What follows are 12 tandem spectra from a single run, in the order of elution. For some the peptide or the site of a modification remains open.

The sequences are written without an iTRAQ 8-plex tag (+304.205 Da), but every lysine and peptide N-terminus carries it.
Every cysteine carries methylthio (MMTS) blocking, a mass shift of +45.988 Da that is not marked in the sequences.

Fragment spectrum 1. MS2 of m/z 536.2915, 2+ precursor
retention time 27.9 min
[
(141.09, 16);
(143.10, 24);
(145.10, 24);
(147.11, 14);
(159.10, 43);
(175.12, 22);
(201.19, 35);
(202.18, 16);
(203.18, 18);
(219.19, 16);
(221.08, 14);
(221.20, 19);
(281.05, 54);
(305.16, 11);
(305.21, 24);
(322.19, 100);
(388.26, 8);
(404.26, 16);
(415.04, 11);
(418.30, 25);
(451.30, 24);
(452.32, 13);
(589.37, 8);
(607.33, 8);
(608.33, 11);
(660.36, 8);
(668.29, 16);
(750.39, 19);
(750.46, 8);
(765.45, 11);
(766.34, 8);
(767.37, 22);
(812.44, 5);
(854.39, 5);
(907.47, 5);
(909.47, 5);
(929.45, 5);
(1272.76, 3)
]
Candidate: no confident match

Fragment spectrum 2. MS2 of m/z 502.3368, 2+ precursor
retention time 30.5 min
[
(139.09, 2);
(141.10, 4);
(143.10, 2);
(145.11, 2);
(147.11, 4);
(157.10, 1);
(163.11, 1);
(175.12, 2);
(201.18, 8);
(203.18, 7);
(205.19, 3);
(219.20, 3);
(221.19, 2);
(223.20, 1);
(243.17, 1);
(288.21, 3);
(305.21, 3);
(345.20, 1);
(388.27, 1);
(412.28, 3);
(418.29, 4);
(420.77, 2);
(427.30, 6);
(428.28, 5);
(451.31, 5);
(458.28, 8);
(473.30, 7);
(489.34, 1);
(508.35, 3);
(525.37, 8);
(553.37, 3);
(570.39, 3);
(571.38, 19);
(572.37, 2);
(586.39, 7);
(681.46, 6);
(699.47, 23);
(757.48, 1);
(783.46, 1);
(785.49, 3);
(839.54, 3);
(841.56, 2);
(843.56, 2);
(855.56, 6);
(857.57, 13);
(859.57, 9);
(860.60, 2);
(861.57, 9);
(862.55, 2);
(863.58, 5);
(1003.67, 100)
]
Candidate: no reliable match

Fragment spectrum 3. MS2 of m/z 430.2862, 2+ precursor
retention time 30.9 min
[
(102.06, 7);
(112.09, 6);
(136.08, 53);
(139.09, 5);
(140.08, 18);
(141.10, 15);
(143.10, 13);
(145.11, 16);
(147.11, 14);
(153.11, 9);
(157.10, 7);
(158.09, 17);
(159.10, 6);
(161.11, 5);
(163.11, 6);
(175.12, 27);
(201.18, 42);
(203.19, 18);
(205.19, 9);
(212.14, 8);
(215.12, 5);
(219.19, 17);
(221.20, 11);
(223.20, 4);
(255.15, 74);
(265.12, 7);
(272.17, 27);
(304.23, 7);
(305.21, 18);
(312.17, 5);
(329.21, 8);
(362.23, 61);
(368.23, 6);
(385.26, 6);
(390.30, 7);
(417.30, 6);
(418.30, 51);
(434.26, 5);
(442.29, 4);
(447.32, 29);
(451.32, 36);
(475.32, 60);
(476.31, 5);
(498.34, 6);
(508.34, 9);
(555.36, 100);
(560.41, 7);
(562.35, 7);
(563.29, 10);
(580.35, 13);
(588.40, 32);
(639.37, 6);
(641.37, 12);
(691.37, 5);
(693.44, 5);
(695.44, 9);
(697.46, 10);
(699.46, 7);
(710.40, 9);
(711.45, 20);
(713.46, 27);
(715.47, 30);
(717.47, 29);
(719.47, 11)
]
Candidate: unassigned

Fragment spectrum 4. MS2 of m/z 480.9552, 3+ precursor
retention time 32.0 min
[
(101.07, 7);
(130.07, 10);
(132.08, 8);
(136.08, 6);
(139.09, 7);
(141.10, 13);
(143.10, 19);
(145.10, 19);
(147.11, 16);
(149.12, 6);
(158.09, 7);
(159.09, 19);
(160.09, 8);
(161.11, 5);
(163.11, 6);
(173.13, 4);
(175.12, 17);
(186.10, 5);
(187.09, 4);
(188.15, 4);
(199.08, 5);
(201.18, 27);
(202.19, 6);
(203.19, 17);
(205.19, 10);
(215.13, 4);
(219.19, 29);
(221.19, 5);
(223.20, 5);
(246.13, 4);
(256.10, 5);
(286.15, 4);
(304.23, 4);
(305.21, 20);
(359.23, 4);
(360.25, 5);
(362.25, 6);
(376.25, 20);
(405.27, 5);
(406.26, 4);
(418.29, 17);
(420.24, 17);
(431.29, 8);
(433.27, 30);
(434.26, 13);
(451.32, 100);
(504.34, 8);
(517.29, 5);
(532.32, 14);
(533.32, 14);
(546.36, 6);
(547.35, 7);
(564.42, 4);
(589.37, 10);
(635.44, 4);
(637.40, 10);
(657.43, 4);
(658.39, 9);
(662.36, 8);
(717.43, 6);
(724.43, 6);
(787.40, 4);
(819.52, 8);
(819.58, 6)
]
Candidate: AGVGQSWK (75%); alternatively something else (25%)
Peak labels: 451.32: y1 +K | 637.40: y2 +W | 724.43: y3 +S | 376.25: b1 +A | 433.27: b2 +G | 589.37: b4 +VG | 717.43: b5 +Q | 405.27: a2 | 504.34: a3 | 159.09: imm. W

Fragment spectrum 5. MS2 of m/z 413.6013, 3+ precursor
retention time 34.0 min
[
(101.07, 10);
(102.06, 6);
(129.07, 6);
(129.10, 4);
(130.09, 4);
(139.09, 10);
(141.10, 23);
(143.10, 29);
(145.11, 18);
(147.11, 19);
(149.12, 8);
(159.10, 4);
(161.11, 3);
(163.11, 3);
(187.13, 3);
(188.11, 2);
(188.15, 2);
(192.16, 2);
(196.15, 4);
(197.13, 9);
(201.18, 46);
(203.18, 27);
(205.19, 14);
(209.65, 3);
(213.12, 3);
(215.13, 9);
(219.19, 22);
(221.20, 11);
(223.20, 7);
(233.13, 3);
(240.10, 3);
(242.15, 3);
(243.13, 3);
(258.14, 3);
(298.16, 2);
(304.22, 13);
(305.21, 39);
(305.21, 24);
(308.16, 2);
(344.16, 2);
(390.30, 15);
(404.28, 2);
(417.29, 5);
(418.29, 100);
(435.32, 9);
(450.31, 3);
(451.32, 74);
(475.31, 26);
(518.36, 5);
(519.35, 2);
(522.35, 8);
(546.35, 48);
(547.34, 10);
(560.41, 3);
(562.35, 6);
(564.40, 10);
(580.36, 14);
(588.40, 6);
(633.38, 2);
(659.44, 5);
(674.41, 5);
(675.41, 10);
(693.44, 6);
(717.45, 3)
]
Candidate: no reliable match

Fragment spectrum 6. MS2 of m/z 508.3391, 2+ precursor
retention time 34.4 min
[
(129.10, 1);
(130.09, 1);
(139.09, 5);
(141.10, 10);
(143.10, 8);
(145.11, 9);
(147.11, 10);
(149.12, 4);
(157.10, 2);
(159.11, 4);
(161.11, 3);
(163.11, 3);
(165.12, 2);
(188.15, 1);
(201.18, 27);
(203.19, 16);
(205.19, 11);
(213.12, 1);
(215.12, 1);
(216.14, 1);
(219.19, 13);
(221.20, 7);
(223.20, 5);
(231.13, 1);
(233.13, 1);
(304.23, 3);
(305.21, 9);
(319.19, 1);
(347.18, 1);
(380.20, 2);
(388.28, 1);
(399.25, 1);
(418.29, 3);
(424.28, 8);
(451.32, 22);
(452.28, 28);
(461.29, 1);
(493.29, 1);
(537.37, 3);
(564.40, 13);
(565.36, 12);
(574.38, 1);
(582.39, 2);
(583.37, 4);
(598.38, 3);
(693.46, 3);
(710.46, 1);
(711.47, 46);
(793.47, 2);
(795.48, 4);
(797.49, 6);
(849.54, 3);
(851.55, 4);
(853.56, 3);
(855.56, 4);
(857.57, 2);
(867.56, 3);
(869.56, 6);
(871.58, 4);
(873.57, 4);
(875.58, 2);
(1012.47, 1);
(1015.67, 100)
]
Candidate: no reliable match

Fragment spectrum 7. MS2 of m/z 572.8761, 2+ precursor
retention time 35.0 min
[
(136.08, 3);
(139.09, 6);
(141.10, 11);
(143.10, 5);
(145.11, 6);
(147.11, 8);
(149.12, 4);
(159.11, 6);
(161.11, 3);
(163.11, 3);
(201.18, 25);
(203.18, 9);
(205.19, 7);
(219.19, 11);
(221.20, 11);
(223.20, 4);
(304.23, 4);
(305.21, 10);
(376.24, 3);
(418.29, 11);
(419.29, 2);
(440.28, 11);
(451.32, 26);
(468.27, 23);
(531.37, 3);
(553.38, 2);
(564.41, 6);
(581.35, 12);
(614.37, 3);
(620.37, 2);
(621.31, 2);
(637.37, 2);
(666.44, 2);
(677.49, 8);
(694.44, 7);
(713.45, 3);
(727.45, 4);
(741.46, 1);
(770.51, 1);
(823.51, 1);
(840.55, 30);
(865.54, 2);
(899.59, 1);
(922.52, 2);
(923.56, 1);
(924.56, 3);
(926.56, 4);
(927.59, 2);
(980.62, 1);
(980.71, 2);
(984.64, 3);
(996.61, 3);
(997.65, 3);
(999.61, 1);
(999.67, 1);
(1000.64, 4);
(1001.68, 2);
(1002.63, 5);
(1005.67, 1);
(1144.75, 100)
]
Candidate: not identified

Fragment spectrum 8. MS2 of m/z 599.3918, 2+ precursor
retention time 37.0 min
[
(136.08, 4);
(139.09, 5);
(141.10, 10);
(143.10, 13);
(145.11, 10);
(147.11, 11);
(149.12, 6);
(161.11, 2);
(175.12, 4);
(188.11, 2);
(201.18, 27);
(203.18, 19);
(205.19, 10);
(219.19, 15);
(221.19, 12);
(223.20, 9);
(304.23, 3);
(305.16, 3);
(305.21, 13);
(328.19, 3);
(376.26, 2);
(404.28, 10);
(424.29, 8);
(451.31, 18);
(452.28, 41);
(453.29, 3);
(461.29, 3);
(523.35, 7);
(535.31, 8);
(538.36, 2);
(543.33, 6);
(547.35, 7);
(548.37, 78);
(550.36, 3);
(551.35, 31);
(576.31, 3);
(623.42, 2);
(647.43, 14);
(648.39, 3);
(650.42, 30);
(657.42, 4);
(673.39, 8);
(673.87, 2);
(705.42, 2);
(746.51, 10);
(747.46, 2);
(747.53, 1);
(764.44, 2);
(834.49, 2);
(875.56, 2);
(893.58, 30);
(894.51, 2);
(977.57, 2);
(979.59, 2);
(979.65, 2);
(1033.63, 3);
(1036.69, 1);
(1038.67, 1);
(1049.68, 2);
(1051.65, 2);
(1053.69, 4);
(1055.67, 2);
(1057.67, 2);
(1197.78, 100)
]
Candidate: no confident match

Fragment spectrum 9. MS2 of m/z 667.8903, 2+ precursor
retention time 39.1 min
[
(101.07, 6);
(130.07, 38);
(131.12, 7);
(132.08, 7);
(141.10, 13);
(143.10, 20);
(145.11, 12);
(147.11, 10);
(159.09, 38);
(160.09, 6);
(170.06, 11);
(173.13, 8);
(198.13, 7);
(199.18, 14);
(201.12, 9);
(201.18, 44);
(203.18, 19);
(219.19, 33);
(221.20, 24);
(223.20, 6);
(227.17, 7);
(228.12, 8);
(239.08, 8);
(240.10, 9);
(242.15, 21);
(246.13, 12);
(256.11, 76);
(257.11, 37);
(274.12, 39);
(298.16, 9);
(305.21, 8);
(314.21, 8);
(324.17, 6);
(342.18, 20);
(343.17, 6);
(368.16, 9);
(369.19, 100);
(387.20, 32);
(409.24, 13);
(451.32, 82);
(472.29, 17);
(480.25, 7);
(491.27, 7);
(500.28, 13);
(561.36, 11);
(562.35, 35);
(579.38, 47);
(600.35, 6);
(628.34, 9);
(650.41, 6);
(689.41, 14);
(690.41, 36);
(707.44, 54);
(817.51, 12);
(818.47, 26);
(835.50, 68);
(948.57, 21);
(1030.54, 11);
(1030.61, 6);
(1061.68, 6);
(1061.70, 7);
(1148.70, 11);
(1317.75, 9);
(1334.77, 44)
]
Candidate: not identified

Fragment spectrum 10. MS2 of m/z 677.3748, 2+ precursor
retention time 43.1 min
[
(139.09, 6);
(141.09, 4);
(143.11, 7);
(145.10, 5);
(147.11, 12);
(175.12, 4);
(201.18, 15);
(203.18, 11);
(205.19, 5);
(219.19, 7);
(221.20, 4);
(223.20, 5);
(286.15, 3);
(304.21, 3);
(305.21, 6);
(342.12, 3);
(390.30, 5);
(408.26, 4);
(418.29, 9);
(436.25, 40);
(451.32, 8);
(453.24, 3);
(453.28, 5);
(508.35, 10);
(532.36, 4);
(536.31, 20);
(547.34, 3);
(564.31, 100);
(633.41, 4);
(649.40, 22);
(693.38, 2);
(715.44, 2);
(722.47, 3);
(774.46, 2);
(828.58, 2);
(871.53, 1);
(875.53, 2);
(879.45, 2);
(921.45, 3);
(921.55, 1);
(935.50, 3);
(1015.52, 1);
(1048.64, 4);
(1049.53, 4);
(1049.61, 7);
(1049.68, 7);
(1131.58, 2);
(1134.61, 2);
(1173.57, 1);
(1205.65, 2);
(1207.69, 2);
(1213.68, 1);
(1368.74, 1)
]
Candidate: no reliable match

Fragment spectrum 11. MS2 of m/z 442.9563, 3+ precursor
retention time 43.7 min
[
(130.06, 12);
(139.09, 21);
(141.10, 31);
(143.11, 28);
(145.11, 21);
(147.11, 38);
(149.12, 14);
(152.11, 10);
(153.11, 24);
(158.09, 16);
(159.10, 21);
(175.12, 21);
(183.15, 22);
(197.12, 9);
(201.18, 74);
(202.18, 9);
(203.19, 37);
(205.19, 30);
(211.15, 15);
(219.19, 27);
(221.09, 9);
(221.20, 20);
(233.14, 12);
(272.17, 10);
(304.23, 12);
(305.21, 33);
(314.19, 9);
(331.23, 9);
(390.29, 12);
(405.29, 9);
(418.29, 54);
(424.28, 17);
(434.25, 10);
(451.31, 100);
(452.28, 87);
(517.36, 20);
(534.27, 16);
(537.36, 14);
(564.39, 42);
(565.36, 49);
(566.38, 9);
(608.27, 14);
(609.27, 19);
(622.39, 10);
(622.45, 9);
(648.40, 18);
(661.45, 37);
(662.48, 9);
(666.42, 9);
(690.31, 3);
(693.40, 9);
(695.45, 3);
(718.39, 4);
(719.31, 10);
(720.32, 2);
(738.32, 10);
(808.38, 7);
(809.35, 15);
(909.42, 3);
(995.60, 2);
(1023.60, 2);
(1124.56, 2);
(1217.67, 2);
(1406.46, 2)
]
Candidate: not identified

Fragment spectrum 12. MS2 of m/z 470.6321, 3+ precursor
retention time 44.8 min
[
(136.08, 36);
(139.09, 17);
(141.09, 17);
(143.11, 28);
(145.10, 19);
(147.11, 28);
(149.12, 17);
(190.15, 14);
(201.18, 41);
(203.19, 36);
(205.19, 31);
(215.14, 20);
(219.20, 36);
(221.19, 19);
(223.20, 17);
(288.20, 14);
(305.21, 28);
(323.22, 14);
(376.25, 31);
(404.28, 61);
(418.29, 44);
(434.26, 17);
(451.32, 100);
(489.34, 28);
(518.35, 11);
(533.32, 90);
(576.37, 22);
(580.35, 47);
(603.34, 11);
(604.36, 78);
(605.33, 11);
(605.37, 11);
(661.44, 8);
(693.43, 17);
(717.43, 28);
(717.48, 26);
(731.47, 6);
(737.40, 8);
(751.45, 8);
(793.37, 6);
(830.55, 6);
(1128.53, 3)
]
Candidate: VEAILEK (75%); alternatively something else (25%)
Peak labels: 451.32: y1 +K | 580.35: y2 +E | 693.43: y3 +L | 404.28: b1 +V | 533.32: b2 +E | 604.36: b3 +A | 576.37: a3

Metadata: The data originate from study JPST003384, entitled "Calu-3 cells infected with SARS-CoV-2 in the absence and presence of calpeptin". Taxon: Homo sapiens. Protein cleavage by trypsin. MS used: TripleTOF 5600.